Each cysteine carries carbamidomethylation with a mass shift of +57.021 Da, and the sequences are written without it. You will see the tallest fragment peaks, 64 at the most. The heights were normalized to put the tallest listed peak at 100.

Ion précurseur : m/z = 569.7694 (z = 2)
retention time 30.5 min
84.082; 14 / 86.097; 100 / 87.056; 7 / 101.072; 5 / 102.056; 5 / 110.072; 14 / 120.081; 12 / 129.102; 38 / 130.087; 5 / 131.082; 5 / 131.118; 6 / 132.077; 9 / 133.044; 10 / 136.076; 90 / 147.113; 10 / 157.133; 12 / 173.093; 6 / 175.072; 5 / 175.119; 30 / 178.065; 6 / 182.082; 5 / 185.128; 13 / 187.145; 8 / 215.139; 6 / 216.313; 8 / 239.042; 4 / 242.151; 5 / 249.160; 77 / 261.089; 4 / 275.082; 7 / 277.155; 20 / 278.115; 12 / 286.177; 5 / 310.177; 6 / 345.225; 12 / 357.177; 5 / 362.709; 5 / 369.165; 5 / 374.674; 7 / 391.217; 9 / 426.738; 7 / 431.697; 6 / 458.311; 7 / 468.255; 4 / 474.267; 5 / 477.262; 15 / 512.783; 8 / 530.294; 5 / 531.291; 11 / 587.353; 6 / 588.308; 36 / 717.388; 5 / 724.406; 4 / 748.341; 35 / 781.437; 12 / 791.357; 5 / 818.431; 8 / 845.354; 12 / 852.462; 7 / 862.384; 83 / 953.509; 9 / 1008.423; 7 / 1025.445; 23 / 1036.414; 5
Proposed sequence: IYNCGGEGIR
Chance of being right: 0.99
Modified residues: only the fixed ones
Calculated monoisotopic mass: 1137.5237 Da
Intensity explained: 64%
Bonds covered: 8 of 9
Source protein: NosD copper-binding protein (Esi_0395_0016, D7G073)
Organism: Ectocarpus siliculosus
Measured neutral mass: 1137.524 Da
Stretches of unproven order: G8-I9
Fragment assignments: immonium L/I at 86.097, immonium N at 87.056, immonium E at 102.056, immonium C(cam) at 133.044, immonium Y at 136.076, y1 at 175.119, a2 at 249.160, NC internal at 275.082, b2 at 277.155, YN internal at 278.115, y3 at 345.225, GEGI internal at 357.177, y7^2 at 374.674, y8^2 at 431.697, y4 at 474.267, y5 at 531.291, y6 at 588.308, y7 at 748.341, y8-17 at 845.354, y8 at 862.384, y9-17 at 1008.423, y9 at 1025.445

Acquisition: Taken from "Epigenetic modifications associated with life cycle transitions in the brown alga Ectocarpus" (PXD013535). The sample derives from Ectocarpus siliculosus. Sample conditions: strain: Ec32; material: histones from isolated nuclei; extract: acid-extracted histones, SDS-PAGE gel band, protease digest. Protease for the digest: trypsin. The measurements used Q Exactive HF-X as the mass spectrometer and HCD for fragmentation.